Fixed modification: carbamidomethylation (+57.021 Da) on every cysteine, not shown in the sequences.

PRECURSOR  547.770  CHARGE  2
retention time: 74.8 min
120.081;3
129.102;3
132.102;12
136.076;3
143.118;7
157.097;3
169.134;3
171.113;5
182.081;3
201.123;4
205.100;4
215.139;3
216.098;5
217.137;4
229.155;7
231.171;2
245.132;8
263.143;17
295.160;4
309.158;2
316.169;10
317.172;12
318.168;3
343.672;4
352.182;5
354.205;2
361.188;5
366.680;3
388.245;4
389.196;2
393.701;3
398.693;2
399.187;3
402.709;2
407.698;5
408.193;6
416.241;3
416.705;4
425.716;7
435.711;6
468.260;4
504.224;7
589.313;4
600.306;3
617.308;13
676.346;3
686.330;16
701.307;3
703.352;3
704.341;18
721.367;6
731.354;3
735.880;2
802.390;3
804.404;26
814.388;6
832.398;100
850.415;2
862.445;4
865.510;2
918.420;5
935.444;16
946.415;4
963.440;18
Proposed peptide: TMRDLSQML (confidence 0.99)
Modified residues: none; Chemical formula: C44H79N13O15S2; Cleavages seen: 7 of 8; Protein match: Syntaxin-binding protein 1 (STXBP1, P61764); Position in protein: 323-331; Protein's organism: Homo sapiens; Termini: one end was not made by the enzyme; Stretches of unproven order: T1-M2
Fragment annotation:
* 132.102 = y1
* 263.143 = y2
* 862.445 = y7
* 389.196 = b3
* 504.224 = b4
* 617.308 = b5
* 309.158 = b5^2
* 704.341 = b6
* 832.398 = b7
* 416.705 = b7^2
* 963.440 = b8
* 245.132 = y2-18
* 686.330 = b6-18
* 343.672 = b6-18^2
* 814.388 = b7-18
* 407.698 = b7-18^2
* 408.193 = b7-17^2
* 946.415 = b8-17
* 205.100 = a2
* 589.313 = a5
* 676.346 = a6
* 804.404 = a7
* 935.444 = a8
* 201.123 = internal-LS
* 216.098 = internal-SQ

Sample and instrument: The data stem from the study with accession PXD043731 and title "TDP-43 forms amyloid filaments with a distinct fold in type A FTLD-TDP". The sample material stems from Homo sapiens. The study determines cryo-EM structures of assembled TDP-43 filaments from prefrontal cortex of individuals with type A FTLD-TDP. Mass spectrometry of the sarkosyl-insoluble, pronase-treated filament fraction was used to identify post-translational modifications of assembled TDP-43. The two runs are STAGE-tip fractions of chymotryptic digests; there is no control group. Protease used: chymotrypsin. For these measurements the instrument was Orbitrap Eclipse and fragmentation was done by HCD.